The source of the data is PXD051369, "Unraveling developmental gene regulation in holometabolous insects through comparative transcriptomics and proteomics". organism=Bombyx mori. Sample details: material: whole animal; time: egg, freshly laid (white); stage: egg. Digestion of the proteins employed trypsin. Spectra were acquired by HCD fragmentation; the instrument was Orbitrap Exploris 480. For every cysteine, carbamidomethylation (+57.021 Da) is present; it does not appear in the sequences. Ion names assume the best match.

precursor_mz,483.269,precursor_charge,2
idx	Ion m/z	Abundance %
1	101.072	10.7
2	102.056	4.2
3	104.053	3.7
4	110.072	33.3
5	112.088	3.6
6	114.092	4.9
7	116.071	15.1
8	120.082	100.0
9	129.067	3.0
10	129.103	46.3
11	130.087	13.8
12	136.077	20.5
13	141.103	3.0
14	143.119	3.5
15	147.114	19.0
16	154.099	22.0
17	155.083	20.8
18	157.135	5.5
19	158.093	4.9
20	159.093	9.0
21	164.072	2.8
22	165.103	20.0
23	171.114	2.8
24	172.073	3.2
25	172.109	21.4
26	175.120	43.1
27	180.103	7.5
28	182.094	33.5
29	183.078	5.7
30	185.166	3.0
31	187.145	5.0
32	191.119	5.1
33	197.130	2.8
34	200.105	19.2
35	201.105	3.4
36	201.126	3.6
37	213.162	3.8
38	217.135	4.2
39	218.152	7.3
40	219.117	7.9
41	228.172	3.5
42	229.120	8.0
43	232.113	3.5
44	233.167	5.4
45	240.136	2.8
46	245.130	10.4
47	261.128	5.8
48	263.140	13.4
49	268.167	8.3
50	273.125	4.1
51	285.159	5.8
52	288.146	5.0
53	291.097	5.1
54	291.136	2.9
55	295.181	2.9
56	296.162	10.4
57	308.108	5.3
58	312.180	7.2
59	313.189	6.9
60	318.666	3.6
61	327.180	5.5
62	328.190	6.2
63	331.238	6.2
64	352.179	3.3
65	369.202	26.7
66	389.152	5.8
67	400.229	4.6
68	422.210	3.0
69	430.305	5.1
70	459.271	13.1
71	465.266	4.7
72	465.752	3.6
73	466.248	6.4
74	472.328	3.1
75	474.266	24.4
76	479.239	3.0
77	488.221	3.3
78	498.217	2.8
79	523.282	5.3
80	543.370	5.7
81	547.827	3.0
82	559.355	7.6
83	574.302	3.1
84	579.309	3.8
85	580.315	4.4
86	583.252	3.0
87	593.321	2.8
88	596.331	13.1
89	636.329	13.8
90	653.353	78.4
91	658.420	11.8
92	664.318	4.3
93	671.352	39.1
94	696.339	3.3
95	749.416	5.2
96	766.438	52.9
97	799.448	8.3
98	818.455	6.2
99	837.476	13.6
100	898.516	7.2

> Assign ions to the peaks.
y1 +R (175.120), y2 +H (312.180), y3 +G (369.202), y5 +NL (596.331), y6 +G (653.353), y6(2+) (327.180), y7 +I (766.438), y8 +A (837.476), b2 +QA (200.105), b3 +I (313.189), y1-NH3 (158.093), y3-NH3 (352.179), y5-NH3 (579.309), y6-NH3 (636.329), y6-NH3(2+) (318.666), y7-NH3 (749.416), b2-H2O (182.094), b2-NH3 (183.078), b3-H2O (295.181), b3-NH3 (296.162), b5-H2O (466.248), b6-NH3 (580.315), a1 (101.072), a2 (172.109), parent-H2O(2+) (474.266), int. IG-CO (143.119), int. IG (171.114), int. GN (172.073), int. IGN (285.159), immonium H (110.072), immonium R-NH3 (112.088)

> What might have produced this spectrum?
QAIGNLGHR
Match probability: 0.99

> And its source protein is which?
Vitellogenin (VG, Q27309), residues 639 to 647; the same sequence is also encoded elsewhere (other genes: 1).

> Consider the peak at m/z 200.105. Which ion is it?
m/z 200.105, ion b2, the first 2 residues (QA), charge 1+.

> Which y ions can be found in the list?
y1, y2, y3, y5, y6, y7 and y8.